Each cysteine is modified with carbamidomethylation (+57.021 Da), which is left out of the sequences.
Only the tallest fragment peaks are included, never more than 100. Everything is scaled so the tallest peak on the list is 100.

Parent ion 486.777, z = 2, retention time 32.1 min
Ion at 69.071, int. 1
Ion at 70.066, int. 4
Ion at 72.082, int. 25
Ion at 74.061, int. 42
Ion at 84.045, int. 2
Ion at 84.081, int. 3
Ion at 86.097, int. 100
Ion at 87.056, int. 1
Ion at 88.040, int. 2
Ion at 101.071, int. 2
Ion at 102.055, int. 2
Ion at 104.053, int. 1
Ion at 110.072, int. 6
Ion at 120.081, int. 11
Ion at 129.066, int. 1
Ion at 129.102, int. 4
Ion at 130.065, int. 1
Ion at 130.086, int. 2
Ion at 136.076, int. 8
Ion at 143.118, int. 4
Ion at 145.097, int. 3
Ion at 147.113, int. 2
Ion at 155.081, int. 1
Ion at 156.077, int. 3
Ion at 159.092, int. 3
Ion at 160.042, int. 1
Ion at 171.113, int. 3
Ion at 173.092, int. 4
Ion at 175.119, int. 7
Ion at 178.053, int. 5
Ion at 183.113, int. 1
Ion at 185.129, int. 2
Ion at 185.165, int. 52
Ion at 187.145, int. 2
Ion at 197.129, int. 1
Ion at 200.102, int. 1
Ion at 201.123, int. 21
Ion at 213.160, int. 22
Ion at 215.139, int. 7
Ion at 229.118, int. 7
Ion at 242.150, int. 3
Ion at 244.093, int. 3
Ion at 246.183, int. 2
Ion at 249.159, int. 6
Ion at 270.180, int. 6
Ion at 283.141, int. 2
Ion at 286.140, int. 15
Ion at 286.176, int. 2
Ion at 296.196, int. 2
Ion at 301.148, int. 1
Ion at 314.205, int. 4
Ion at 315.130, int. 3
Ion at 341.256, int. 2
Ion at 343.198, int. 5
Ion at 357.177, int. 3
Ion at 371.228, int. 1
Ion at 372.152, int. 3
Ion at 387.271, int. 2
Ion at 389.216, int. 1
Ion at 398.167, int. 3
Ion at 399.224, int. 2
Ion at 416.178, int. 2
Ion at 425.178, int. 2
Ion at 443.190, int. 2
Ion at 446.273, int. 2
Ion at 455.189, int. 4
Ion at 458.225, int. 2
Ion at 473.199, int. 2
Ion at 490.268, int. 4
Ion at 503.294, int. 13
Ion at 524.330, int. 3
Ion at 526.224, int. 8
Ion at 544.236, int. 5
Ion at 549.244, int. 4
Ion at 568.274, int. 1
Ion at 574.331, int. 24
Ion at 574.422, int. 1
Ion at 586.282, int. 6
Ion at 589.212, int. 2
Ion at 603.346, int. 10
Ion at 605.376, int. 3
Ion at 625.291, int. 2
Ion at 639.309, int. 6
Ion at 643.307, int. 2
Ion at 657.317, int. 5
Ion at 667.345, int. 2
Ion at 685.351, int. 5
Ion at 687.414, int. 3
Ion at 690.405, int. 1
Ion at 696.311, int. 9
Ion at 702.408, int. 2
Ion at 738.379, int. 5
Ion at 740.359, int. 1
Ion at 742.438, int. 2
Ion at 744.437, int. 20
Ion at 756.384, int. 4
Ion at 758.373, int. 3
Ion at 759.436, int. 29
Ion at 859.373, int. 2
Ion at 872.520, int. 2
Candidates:
- DLGLAGASLR (confident)
Modified residues: none
Chemical formula: C41H73N13O14
Monoisotopic mass: 971.5400 Da
Backbone bonds with an ion: 7 of 9
Peak assignments: 86.097 imm(L/I), 88.040 a(1), 175.119 y(1), 200.102 internal AGA, 201.123 a(2), 229.118 b(2), 242.150 internal GLA, 286.140 b(3), 371.228 a(4), 399.224 b(4), 446.273 y(4), 503.294 y(5), 574.331 y(6), 667.345 b(8)-H2O, 685.351 b(8), 687.414 y(7), 744.437 y(8)

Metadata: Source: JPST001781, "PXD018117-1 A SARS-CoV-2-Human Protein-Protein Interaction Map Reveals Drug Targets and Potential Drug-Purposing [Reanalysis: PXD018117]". Digested with trypsin. The instrument used was Q Exactive Plus.